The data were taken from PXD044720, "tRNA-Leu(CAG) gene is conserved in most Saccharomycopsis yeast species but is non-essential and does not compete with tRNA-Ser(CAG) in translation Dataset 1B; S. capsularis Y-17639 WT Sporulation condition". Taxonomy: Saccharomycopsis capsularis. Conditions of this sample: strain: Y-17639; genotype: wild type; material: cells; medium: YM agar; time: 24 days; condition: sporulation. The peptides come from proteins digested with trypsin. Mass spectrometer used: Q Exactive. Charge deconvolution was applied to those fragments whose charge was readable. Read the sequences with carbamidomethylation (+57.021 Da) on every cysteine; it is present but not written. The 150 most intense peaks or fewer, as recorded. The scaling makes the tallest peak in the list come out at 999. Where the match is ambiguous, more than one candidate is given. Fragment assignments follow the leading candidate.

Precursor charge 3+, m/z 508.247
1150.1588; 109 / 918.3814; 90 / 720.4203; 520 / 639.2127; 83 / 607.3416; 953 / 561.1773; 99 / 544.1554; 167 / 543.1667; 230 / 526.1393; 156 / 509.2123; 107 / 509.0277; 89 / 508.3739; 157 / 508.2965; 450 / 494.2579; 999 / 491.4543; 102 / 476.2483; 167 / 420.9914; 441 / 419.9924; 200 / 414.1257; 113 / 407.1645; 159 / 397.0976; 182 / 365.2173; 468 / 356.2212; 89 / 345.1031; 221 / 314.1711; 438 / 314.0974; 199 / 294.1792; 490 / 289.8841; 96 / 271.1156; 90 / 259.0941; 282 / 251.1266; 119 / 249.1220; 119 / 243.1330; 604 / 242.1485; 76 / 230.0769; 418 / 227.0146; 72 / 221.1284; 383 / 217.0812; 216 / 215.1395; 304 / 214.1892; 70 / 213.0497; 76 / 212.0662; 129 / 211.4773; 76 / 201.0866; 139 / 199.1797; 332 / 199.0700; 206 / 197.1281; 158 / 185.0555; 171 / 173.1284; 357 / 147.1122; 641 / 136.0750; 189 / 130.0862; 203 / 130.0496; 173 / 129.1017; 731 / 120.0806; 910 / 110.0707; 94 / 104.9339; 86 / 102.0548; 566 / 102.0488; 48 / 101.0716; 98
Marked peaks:
mz,ion
494.2579,y4
607.3416,y5
120.0806,imm. F
129.1017,y1-H2O
147.1122,y1
243.1330,internal-EL
102.0548,imm. E
720.4203,y6
294.1792,y2
365.2173,y3
314.1711,internal-IEA
230.0769,b2
215.1395,internal-EL-CO
543.1667,b5-H2O
345.1031,b3
217.0812,internal-SE
199.0700,internal-SE-H2O
130.0862,y1-NH3
544.1554,b5-NH3
476.2483,y4-H2O
201.0866,internal-EA
212.0662,b2-H2O
414.1257,b4-H2O
561.1773,b5
213.0497,b2-NH3
Possible sequences:
* DNDSELEIIEAFK: 99%
PTMs: none; Elemental formula: C66H103N15O26; Calculated mass: 1521.7199 Da; Matched intensity: 64%; Bond coverage: 9 of 12; Protein match: Calmodulin (DASC09_054460, A0AAV5QUC5); Residues the ladder does not order: D1-N2, S4-E5, L6-E7